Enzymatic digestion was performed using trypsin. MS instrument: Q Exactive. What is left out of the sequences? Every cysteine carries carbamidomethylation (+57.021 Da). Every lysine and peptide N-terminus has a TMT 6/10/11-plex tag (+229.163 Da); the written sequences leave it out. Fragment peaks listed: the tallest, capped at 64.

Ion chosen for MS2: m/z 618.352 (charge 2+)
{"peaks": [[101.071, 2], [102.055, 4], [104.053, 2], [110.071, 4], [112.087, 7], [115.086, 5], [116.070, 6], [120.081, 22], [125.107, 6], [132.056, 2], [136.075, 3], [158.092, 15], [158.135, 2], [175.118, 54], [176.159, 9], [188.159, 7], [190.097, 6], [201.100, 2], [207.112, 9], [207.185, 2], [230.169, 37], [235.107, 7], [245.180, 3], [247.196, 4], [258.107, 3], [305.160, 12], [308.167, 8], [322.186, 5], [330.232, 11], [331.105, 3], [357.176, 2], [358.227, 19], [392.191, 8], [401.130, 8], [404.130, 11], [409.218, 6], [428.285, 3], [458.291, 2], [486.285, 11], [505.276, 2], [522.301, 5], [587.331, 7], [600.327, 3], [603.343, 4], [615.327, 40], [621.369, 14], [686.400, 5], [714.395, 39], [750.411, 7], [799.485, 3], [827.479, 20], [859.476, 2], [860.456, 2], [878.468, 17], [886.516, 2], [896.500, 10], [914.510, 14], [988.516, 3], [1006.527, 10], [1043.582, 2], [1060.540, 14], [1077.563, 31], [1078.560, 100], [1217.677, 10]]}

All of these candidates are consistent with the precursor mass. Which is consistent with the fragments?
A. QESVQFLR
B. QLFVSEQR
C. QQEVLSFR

C (QQEVLSFR). b and y ions matched in the spectrum: 3 for A, 3 for B and 13 for C.

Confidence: 99%
Assignments: 101.071: immonium Q; 102.055: immonium E; 112.087: immonium R-NH3; 120.081: immonium F; 158.092: y1-NH3; 175.118: y1; 207.112: internal SF-CO; 230.169: cleaved tag; 235.107: internal SF; 258.107: internal QE; 305.160: y2-NH3; 322.186: y2; 330.232: a1; 357.176: internal QEV; 358.227: b1; 392.191: y3-NH3; 409.218: y3; 458.291: a2; 486.285: b2; 505.276: y4-NH3; 522.301: y4; 587.331: a3; 615.327: b3; 621.369: y5; 686.400: a4; 714.395: b4; 750.411: y6; 799.485: a5; 827.479: b5; 860.456: y7-H2O; 878.468: y7; 886.516: a6; 896.500: b6-H2O; 914.510: b6